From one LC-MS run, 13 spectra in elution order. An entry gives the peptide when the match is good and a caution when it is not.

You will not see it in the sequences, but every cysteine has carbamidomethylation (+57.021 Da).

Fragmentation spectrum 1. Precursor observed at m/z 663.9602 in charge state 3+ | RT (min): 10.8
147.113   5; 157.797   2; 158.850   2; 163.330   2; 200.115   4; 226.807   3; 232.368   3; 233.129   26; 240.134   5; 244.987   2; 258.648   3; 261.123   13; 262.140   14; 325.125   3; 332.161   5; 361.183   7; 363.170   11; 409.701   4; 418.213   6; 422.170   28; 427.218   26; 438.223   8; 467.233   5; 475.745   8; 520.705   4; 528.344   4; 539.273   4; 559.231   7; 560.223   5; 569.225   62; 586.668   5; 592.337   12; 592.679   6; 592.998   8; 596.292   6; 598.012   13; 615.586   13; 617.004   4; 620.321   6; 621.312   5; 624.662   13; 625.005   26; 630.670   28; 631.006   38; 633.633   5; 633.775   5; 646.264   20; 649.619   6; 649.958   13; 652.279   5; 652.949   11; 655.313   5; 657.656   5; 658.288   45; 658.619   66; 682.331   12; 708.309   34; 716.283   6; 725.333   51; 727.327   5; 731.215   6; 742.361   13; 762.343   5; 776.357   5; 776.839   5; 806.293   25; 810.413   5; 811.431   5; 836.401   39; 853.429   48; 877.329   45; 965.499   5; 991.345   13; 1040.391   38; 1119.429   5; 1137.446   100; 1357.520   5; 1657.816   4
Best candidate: [Carbamyl]-RTHTGEKPYACSHCDK [99%]
Species: Homo sapiens
Order not shown by the fragments: T2-H3
Marked peaks: 147.113 -> y1; 200.115 -> b1; 233.129 -> PY-28 internal; 261.123 -> PY internal; 262.140 -> y2; 332.161 -> PYA internal; 363.170 -> b6^2+; 418.213 -> b7-18^2+; 422.170 -> y3; 427.218 -> b7^2+; 438.223 -> b3; 467.233 -> b8-17^2+; 475.745 -> b8^2+; 520.705 -> y8^2+; 539.273 -> b4; 559.231 -> y4; 560.223 -> y9-18^2+; 569.225 -> y9^2+; 596.292 -> b5; 646.264 -> y5; 658.288 -> precursor-17^3+; 658.619 -> precursor-17^3+ 13C; 708.309 -> b6-17; 716.283 -> PYACSH internal; 725.333 -> b6; 806.293 -> y6; 836.401 -> b7-17; 853.429 -> b7; 877.329 -> y7; 1040.391 -> y8; 1119.429 -> y9-18; 1137.446 -> y9

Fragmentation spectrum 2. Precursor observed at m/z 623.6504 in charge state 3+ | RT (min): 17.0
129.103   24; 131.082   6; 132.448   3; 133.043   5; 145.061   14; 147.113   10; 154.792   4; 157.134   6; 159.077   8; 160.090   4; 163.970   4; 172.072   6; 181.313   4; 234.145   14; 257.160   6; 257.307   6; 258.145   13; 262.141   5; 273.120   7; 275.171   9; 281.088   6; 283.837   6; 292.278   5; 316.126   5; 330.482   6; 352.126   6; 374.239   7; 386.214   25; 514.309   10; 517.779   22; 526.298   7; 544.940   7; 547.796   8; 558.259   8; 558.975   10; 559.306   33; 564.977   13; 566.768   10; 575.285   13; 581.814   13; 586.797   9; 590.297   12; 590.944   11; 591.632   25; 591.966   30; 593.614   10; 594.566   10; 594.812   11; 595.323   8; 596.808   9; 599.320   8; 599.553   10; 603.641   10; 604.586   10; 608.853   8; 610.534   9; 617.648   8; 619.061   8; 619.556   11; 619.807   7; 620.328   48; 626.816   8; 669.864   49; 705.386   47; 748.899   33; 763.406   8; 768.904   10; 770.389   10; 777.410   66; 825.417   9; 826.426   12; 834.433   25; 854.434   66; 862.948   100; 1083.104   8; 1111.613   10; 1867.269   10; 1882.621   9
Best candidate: [Carbamyl]-TGNGSAVQTTGRGQHVQK [99%]
Species: Homo sapiens
Order not shown by the fragments: Q8-H15
Marked peaks: 129.103 -> y1-18; 131.082 -> SA-28 internal; 145.061 -> b1; 147.113 -> y1; 159.077 -> SA internal; 172.072 -> GN internal; 257.160 -> y2-18; 258.145 -> y2-17; 275.171 -> y2; 316.126 -> b3; 374.239 -> y3; 547.796 -> y10-17^2+; 617.648 -> precursor-18^3+; 620.328 -> y11^2+; 669.864 -> y12^2+; 705.386 -> y13^2+; 748.899 -> y14^2+; 768.904 -> y15-17^2+; 777.410 -> y15^2+; 825.417 -> y16-18^2+; 834.433 -> y16^2+; 854.434 -> y17-17^2+; 862.948 -> y17^2+

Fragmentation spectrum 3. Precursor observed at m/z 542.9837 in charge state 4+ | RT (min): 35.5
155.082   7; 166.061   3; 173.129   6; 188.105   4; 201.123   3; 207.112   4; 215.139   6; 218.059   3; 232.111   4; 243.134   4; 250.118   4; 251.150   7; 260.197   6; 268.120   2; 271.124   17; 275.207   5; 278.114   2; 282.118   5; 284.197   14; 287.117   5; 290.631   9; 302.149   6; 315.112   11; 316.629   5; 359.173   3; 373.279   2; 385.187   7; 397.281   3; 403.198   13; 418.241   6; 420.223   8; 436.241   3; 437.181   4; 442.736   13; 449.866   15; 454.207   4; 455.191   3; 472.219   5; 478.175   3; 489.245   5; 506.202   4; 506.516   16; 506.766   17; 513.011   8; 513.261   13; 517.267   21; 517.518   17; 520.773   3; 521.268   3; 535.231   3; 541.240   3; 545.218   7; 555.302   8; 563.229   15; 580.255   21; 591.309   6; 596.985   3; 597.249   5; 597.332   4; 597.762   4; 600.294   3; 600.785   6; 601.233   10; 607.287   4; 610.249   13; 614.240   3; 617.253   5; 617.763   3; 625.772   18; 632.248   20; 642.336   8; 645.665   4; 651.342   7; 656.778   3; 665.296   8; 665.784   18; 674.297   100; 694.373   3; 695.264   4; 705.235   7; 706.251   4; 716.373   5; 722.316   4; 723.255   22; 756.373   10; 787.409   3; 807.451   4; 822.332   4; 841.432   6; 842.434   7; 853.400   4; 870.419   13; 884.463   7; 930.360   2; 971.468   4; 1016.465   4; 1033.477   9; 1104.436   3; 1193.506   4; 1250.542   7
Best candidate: PGFTCCVPGCYNNSHRDK [99%]
Species: Homo sapiens
Order not shown by the fragments: P1-G2, R16-K18
Marked peaks: 155.082 -> b2; 218.059 -> GC internal; 250.118 -> YN-28 internal; 278.114 -> YN internal; 302.149 -> b3; 315.112 -> PGC internal; 385.187 -> b4-18; 403.198 -> b4; 418.241 -> y3; 449.866 -> y11^3+; 478.175 -> PGCY internal; 535.231 -> a5; 545.218 -> b5-18; 555.302 -> y4; 563.229 -> b5; 597.249 -> y9^2+; 617.253 -> y10-17^2+; 625.772 -> y10^2+; 642.336 -> y5; 665.296 -> y11-18^2+; 665.784 -> y11-17^2+; 674.297 -> y11^2+; 695.264 -> a6; 705.235 -> b6-18; 723.255 -> b6; 756.373 -> y6; 822.332 -> b7; 853.400 -> y7-17; 870.419 -> y7; 1016.465 -> y8-17; 1033.477 -> y8; 1193.506 -> y9; 1250.542 -> y10

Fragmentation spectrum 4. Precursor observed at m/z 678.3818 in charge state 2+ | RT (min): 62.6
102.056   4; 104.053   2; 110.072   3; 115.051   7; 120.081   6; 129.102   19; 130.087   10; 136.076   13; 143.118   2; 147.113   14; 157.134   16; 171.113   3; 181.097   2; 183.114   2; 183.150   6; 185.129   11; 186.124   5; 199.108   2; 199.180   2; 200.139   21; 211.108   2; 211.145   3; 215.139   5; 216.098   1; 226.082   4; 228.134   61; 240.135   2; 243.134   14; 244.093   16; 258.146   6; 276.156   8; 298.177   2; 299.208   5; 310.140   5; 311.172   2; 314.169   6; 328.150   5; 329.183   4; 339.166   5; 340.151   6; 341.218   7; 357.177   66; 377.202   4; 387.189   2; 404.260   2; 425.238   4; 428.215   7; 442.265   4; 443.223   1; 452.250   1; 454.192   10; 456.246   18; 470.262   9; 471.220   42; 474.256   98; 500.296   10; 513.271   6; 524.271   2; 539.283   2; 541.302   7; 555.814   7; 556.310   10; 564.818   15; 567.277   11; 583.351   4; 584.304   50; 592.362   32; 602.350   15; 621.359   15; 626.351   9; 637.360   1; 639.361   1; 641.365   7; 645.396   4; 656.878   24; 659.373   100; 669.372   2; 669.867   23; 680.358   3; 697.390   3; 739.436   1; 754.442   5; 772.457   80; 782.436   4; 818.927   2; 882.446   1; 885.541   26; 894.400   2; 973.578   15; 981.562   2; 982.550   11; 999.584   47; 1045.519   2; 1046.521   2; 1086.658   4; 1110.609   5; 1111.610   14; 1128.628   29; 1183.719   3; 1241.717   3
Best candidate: [Carbamyl]-AIENLIGKPTEK [99%]
Species: Homo sapiens
Order not shown by the fragments: none
Marked peaks: 102.056 -> imm E; 115.051 -> b1; 129.102 -> y1-18; 130.087 -> y1-17; 143.118 -> IG-28 internal; 147.113 -> y1; 171.113 -> IG internal; 181.097 -> PT-18 internal; 186.124 -> GK internal; 199.108 -> PT internal; 200.139 -> a2; 215.139 -> IE-28 internal; 216.098 -> EN-28 internal; 226.082 -> EN-18 internal; 228.134 -> b2; 243.134 -> IE internal; 244.093 -> EN internal; 258.146 -> y2-18; 276.156 -> y2; 299.208 -> IGK internal; 310.140 -> PTE-18 internal; 328.150 -> PTE internal; 329.183 -> a3; 339.166 -> b3-18; 341.218 -> NLI internal; 357.177 -> b3; 377.202 -> y3; 443.223 -> a4; 454.192 -> b4-17; 456.246 -> y4-18; 470.262 -> IENL internal; 471.220 -> b4; 474.256 -> y4; 500.296 -> y9^2+; 555.814 -> y10-18^2+; 556.310 -> a5; 564.818 -> y10^2+; 567.277 -> b5-17; 584.304 -> b5; 602.350 -> y5; 621.359 -> y11^2+; 641.365 -> y6-18; 659.373 -> y6; 669.372 -> precursor-18^2+; 669.867 -> precursor-17^2+; 680.358 -> b6-17; 697.390 -> b6; 754.442 -> y7-18; 772.457 -> y7; 885.541 -> y8; 982.550 -> y9-17; 999.584 -> y9; 1110.609 -> y10-18; 1111.610 -> y10-17; 1128.628 -> y10; 1241.717 -> y11

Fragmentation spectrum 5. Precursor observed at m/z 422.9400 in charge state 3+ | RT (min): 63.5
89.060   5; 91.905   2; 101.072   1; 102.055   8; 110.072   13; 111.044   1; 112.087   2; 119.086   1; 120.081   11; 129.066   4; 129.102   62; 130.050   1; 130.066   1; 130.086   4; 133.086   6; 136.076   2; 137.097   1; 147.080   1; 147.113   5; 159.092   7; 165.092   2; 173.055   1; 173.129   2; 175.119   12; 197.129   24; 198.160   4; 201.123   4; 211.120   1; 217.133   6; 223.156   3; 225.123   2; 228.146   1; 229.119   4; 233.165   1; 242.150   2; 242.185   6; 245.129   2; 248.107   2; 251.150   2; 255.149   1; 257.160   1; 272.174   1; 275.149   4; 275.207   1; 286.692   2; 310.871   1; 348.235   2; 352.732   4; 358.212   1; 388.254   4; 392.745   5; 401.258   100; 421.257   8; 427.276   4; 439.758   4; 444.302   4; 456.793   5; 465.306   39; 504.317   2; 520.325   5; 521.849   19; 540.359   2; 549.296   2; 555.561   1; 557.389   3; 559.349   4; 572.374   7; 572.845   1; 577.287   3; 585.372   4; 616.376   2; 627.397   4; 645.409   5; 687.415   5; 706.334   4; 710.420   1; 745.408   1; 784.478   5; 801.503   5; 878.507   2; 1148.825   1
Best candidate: [Gln->pyro-Glu]-QIIKPFILRR [99%]
Species: Homo sapiens
Order not shown by the fragments: Q1-I2, L8-R9
Marked peaks: 101.072 -> imm Q; 112.087 -> imm R-17; 120.081 -> imm F; 175.119 -> y1; 197.129 -> a2; 217.133 -> PF-28 internal; 225.123 -> b2; 242.185 -> IK internal; 245.129 -> PF internal; 348.235 -> y8^3+; 352.732 -> y5^2+; 358.212 -> PFI internal; 392.745 -> y6-17^2+; 401.258 -> y6^2+; 427.276 -> y3-17; 444.302 -> y3; 456.793 -> y7-17^2+; 465.306 -> y7^2+; 521.849 -> y8^2+; 540.359 -> y4-17; 557.389 -> y4; 627.397 -> PFILR internal; 710.420 -> b6; 784.478 -> y6-17; 801.503 -> y6

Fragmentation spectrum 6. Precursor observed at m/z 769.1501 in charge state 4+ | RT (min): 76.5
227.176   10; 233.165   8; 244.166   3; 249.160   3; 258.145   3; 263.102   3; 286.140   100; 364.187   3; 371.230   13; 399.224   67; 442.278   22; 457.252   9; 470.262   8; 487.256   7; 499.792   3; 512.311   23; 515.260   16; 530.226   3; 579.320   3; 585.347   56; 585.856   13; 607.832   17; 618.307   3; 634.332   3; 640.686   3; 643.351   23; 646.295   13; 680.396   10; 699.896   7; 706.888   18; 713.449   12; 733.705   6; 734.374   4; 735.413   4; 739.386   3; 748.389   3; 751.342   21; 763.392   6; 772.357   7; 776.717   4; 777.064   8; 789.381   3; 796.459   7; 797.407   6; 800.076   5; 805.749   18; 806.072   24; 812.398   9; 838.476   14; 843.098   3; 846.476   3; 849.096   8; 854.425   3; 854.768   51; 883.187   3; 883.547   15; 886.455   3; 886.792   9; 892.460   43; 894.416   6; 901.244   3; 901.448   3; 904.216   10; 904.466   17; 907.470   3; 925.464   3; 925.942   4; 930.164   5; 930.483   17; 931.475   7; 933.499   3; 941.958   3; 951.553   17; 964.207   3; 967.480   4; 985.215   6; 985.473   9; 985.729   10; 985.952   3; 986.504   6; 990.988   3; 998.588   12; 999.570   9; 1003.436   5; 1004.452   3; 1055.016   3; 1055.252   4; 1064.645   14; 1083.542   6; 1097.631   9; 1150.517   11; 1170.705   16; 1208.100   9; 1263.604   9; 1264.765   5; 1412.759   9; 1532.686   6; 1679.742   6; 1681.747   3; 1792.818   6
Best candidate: [Carbamyl]-ELILFSNSDNERSIPSMVDGLKPGQRK [90%]
Species: Homo sapiens
Order not shown by the fragments: E1-L2, N7-I14, P15-M17, G20-L21, P23-K27
Marked peaks: 227.176 -> LI internal; 258.145 -> a2; 286.140 -> b2; 371.230 -> a3; 399.224 -> b3; 442.278 -> y8^2+; 499.792 -> y9^2+; 512.311 -> b4; 530.226 -> PSMVD internal; 585.347 -> y5; 706.888 -> y13^2+; 713.449 -> y6; 776.717 -> y21^3+; 805.749 -> y22^3+; 854.768 -> y23^3+; 883.547 -> y8; 892.460 -> y24^3+; 930.164 -> y25^3+; 998.588 -> y9; 1097.631 -> y10; 1208.100 -> y22^2+; 1412.759 -> y13

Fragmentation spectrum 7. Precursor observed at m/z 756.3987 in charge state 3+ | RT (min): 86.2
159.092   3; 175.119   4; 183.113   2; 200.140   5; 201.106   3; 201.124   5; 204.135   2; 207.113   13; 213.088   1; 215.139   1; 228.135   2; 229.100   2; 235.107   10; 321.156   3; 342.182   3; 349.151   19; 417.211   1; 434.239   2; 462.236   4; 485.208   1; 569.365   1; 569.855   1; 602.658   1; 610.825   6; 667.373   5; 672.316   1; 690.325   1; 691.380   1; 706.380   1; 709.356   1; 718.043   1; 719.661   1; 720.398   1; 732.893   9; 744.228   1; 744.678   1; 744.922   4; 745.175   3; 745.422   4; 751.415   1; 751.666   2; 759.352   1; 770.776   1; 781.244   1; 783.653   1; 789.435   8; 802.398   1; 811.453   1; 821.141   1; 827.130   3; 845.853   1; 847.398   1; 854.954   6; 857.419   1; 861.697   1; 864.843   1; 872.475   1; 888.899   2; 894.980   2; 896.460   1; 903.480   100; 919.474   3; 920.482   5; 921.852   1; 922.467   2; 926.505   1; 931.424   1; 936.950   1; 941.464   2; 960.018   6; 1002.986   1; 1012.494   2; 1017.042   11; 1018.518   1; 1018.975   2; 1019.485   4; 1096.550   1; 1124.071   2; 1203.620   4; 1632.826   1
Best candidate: SFNLPMLMLGGGGYTIRNVAR [90%]
Species: Homo sapiens
Order not shown by the fragments: S1-F2, G10-A20
Marked peaks: 175.119 -> y1; 200.140 -> NL-28 internal; 201.106 -> PM-28 internal; 207.113 -> a2; 215.139 -> TI internal; 228.135 -> NL internal; 229.100 -> PM internal; 235.107 -> b2; 321.156 -> a3; 349.151 -> b3; 434.239 -> a4; 462.236 -> b4; 610.825 -> y12^2+; 667.373 -> y13^2+; 672.316 -> b6-18; 690.325 -> b6; 732.893 -> y14^2+; 789.435 -> y15^2+; 854.954 -> y16^2+; 896.460 -> b17-17^2+; 903.480 -> y17^2+; 960.018 -> y18^2+; 1017.042 -> y19^2+; 1203.620 -> y12-17

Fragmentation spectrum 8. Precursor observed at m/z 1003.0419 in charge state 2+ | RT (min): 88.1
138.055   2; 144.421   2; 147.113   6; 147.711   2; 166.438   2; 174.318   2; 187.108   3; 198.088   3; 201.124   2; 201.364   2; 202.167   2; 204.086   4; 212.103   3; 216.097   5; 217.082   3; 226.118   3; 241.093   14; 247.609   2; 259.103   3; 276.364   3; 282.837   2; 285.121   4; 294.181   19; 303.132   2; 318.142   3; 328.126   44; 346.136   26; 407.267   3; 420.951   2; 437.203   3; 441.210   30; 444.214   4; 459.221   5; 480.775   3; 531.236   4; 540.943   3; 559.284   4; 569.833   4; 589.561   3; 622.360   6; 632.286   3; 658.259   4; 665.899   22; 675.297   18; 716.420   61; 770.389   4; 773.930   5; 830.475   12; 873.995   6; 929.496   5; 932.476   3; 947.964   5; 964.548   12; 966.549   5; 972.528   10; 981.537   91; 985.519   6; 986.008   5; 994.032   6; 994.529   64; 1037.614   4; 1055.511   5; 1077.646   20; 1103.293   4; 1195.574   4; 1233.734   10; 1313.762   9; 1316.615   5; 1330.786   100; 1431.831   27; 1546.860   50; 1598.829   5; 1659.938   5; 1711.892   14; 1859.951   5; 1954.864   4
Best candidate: [Carbamyl]-SQSIDTPGVISRVSQLFK [99%]
Species: Homo sapiens
Order not shown by the fragments: S1-Q2, G8-V9, S11-V13, S14-Q15
Marked peaks: 147.113 -> y1; 187.108 -> VS internal; 198.088 -> QS-18 internal; 201.124 -> SI internal; 216.097 -> QS internal; 217.082 -> DT internal; 241.093 -> b2-18; 259.103 -> b2; 294.181 -> y2; 318.142 -> a3; 328.126 -> b3-18; 346.136 -> b3; 407.267 -> y3; 441.210 -> b4-18; 459.221 -> b4; 622.360 -> y5; 658.259 -> b6-17; 665.899 -> y12^2+; 675.297 -> b6; 716.420 -> y13^2+; 773.930 -> y14^2+; 830.475 -> y15^2+; 873.995 -> y16^2+; 929.496 -> y17-17^2+; 964.548 -> y8; 994.032 -> precursor-18^2+; 994.529 -> precursor-17^2+; 1077.646 -> y9; 1233.734 -> y11; 1313.762 -> y12-17; 1330.786 -> y12; 1431.831 -> y13; 1546.860 -> y14; 1598.829 -> b15; 1659.938 -> y15; 1711.892 -> b16

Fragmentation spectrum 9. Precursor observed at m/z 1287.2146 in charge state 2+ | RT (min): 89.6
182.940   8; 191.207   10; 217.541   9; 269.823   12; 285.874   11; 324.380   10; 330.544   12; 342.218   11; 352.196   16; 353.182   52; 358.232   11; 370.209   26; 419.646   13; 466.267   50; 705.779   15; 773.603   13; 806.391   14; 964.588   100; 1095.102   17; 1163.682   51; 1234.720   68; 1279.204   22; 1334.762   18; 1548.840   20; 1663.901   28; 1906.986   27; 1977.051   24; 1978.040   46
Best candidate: QQIILANQDGGTVAGAAPTFFVILK via the M+1 peak [85%]; else none of these [15%]
Species: Homo sapiens
Order not shown by the fragments: Q1-I3, A6-Q8, D9-V13, G15-A17, P18-K25
Marked peaks: 342.218 -> a3; 352.196 -> b3-18; 353.182 -> b3-17; 370.209 -> b3; 466.267 -> b4-17; 964.588 -> y8; 1163.682 -> y11; 1234.720 -> y12; 1663.901 -> y17; 1977.051 -> y20; 1978.040 -> y20 13C

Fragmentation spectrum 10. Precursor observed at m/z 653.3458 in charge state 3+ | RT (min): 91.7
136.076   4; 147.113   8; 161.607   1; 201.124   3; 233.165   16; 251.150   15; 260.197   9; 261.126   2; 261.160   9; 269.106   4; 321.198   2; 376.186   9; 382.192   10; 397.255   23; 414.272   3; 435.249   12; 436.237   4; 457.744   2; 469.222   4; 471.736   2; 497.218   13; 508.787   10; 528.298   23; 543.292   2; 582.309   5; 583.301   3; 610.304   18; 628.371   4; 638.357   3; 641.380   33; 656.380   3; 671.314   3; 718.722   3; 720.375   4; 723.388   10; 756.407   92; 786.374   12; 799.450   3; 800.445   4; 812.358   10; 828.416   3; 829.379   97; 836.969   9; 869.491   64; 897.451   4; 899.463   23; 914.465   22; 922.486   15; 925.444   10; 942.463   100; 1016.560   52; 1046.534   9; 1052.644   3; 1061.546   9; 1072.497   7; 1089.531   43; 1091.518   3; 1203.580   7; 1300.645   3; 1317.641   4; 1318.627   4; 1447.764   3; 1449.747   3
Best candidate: [Carbamyl]-AGDLRDTGIFLDLMHLK [99%]
Species: Homo sapiens
Order not shown by the fragments: G2-D6, T7-G8
Marked peaks: 147.113 -> y1; 233.165 -> IF-28 internal; 251.150 -> HL internal; 260.197 -> y2; 261.160 -> IF internal; 269.106 -> MH internal; 376.186 -> FLD internal; 382.192 -> LMH internal; 397.255 -> y3; 435.249 -> y7^2+; 471.736 -> b9^2+; 497.218 -> DLMH internal; 508.787 -> y8^2+; 528.298 -> y4; 641.380 -> y5; 671.314 -> b6; 756.407 -> y6; 812.358 -> b8-17; 829.379 -> b8; 869.491 -> y7; 897.451 -> b16-18^2+; 914.465 -> a9; 922.486 -> y16^2+; 925.444 -> b9-17; 942.463 -> b9; 1016.560 -> y8; 1072.497 -> b10-17; 1089.531 -> b10; 1317.641 -> b12

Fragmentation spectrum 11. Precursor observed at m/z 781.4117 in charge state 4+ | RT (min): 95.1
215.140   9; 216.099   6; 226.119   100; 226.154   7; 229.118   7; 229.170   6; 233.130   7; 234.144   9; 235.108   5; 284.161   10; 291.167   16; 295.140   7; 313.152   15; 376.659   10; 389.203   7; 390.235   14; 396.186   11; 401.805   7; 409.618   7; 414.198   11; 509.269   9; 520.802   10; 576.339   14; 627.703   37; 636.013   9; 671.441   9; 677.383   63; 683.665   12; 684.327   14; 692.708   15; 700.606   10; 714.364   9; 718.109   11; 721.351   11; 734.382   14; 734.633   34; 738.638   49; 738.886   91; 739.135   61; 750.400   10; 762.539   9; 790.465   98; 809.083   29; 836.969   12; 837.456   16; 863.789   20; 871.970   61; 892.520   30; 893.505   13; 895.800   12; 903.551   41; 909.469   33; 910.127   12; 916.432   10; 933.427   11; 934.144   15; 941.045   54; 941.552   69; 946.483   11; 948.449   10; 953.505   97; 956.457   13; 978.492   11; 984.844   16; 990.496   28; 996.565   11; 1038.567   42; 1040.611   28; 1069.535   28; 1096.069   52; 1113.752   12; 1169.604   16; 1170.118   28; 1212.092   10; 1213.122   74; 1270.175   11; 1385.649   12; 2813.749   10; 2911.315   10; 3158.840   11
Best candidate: GLPQSTISFDGIYANMRMVHILTSVVGSK via the M+1 peak [90%]
Species: Homo sapiens
Order not shown by the fragments: G1-L2, P3-Q4, S5-I7, G11-I12, A14-V19, S24-V25, S28-K29
Marked peaks: 234.144 -> y2; 291.167 -> y3; 295.140 -> PQS-18 internal; 313.152 -> PQS internal; 389.203 -> STIS internal; 390.235 -> y4; 414.198 -> PQST internal; 520.802 -> y10^2+; 576.339 -> y6; 636.013 -> y17^3+; 677.383 -> y7; 692.708 -> y19^3+; 738.638 -> y27^4+; 738.886 -> y27^4+ 13C; 739.135 -> y27^4+ 13C2; 790.465 -> y8; 809.083 -> y22^3+; 871.970 -> y16^2+; 903.551 -> y9; 909.469 -> y25^3+; 953.505 -> y17^2+; 1038.567 -> y19^2+; 1040.611 -> y10; 1096.069 -> y20^2+; 1169.604 -> y21^2+; 1213.122 -> y22^2+

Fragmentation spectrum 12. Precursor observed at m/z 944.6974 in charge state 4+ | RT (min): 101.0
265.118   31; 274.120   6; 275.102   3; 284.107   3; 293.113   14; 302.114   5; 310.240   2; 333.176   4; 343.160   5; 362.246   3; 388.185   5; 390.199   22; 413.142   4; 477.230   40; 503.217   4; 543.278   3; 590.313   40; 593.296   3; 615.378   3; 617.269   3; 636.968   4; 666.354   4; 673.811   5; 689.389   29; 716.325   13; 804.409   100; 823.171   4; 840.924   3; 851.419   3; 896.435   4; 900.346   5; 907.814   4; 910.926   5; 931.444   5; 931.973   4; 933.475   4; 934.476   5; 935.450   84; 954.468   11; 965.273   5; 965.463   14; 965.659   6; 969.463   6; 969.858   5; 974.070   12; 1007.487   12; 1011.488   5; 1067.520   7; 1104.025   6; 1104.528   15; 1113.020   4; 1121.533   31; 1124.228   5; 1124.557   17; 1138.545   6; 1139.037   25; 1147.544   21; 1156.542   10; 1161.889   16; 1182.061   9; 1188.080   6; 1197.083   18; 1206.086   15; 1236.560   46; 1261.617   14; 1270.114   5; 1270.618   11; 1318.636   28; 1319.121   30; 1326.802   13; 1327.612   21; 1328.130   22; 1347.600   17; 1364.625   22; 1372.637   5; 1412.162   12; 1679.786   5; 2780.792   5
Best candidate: EYLDNVQLGHILEREGGWDSVQDWMDVLSGGEK via the M+1 peak [80%]; else EYLDNVQLGHILEREGGWDSVQ[Deamidated]DWMDVLSGGEK [5%]
Species: Homo sapiens
Marked peaks under the best match: 265.118 -> a2; 274.120 -> WD-28 internal; 275.102 -> b2-18; 293.113 -> b2; 302.114 -> WD internal; 333.176 -> y3; 343.160 -> LDN internal; 388.185 -> b3-18; 390.199 -> y4; 477.230 -> y5; 503.217 -> b4-18; 590.313 -> y6; 673.811 -> y12-18^2+; 689.389 -> y7; 716.325 -> b6-18; 804.409 -> y8; 935.450 -> y9; 1104.025 -> b19-18^2+; 1104.528 -> b19-17^2+; 1113.020 -> b19^2+; 1121.533 -> y10; 1147.544 -> b20-18^2+; 1156.542 -> b20^2+; 1197.083 -> b21-18^2+; 1206.086 -> b21^2+; 1236.560 -> y11; 1261.617 -> b22-17^2+; 1270.114 -> b22^2+; 1270.618 -> b22^2+ 13C; 1318.636 -> b23-18^2+; 1319.121 -> b23-17^2+; 1327.612 -> b23^2+; 1347.600 -> y12-17; 1364.625 -> y12; 1412.162 -> b24-17^2+

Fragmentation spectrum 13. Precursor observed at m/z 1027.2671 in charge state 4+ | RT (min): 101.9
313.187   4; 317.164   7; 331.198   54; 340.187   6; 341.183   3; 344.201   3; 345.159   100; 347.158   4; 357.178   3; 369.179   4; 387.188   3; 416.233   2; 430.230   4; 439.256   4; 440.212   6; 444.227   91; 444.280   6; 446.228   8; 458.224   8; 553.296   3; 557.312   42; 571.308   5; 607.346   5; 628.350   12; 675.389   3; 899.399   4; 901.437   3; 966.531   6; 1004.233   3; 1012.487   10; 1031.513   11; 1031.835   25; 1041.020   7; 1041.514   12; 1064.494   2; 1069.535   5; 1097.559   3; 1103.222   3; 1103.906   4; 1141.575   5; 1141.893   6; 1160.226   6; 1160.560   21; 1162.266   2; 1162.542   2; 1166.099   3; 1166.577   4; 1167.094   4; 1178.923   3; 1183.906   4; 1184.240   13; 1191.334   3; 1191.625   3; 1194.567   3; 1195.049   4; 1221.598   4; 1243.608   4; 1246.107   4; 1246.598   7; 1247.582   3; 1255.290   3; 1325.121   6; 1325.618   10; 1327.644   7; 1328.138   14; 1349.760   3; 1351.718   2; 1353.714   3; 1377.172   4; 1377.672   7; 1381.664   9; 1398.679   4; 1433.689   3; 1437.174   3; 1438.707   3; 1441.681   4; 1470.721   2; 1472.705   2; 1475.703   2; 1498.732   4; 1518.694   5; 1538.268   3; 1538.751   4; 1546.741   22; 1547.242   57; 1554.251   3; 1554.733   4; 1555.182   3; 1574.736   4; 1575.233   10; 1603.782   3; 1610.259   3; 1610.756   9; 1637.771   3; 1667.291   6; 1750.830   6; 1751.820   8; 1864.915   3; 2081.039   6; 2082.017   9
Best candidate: [Carbamyl]-GIMVLAGDTLPIEVYCHLPVMCEDRNLPYVYIPSK [99%]
Species: Homo sapiens
Order not shown by the fragments: G1-M3, G7-T9, P11-I12, P19-D24, R25-L27, P28-V30, P33-K35
Marked peaks: 313.187 -> y3-18; 317.164 -> a3; 331.198 -> y3; 340.187 -> PIE internal; 344.201 -> IMV internal; 345.159 -> b3; 357.178 -> LAGD internal; 387.188 -> GDTL internal; 416.233 -> a4; 439.256 -> PIEV internal; 444.227 -> b4; 444.280 -> y4; 557.312 -> b5; 607.346 -> y5; 628.350 -> b6; 675.389 -> y11^2+; 901.437 -> b9; 966.531 -> y8; 1031.513 -> y25^3+; 1041.020 -> y17^2+; 1041.514 -> y17^2+ 13C; 1097.559 -> y18^2+; 1160.226 -> y29^3+; 1160.560 -> y29^3+ 13C; 1166.099 -> y19^2+; 1183.906 -> y30^3+; 1184.240 -> y30^3+ 13C; 1221.598 -> b31^3+; 1246.107 -> y20^2+; 1327.644 -> y21^2+; 1328.138 -> y21^2+ 13C; 1349.760 -> y11; 1353.714 -> b13; 1377.172 -> y22^2+; 1377.672 -> y22^2+ 13C; 1441.681 -> y23^2+; 1538.268 -> y25-17^2+; 1546.741 -> y25^2+; 1547.242 -> y25^2+ 13C; 1610.259 -> b28-18^2+; 1610.756 -> b28-17^2+; 2081.039 -> y17

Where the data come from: Sample: Homo sapiens. Recorded for this sample: strain: U2OS; treatment: untreated; time: 0 h; extract: His10-SUMO-2 conjugate purification (denaturing). The protease used was trypsin. Tandem mass spectra were obtained by HCD.